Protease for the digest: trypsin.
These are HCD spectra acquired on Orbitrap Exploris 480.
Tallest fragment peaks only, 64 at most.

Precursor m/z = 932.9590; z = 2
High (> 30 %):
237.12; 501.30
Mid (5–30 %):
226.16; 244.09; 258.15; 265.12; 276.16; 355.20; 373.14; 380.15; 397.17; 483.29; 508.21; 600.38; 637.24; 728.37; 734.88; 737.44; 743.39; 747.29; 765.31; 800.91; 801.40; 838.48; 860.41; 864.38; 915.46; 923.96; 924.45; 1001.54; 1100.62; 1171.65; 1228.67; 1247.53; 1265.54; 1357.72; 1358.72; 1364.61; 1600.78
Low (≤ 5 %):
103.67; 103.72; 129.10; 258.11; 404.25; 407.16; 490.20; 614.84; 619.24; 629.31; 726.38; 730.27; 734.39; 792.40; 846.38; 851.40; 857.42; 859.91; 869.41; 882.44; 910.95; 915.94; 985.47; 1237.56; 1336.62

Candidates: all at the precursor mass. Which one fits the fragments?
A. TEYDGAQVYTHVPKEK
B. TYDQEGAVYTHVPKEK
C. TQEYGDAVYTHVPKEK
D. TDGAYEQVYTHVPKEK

Best fit: B
The b and y ion matches total 17 for A, 25 for B, 15 for C and 19 for D.

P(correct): 0.99
Peak labels: y1-H2O (129.10) | internal PK (226.16) | a2 (237.12) | internal DQ (244.09) | internal QE (258.11) | y2-H2O (258.15) | b2 (265.12) | y2 (276.16) | internal PKE (355.20) | internal DQE (373.14) | b3 (380.15) | y3 (404.25) | internal YDQ (407.16) | y4-H2O (483.29) | b4-H2O (490.20) | y4 (501.30) | b4 (508.21) | y5 (600.38) | y11++ (614.84) | b5-H2O (619.24) | b5 (637.24) | y13-H2O++ (734.39) | y13-NH3++ (734.88) | y6 (737.44) | y13++ (743.39) | b7-H2O (747.29) | b7 (765.31) | y14-NH3++ (792.40) | y14++ (800.91) | y14++ iso1 (801.40) | y7 (838.48) | b8-H2O (846.38) | b15-NH3++ (851.40) | b15++ (859.91) | b8 (864.38) | y15++ (882.44) | precursor-H2O++ (923.96) | precursor-NH3++ (924.45) | y8 (1001.54) | y9 (1100.62) | y10 (1171.65) | y11 (1228.67) | a11 (1237.56) | b11-H2O (1247.53) | b11 (1265.54) | a12 (1336.62) | y12 (1357.72) | y12 iso1 (1358.72) | b12 (1364.61) | y14 (1600.78)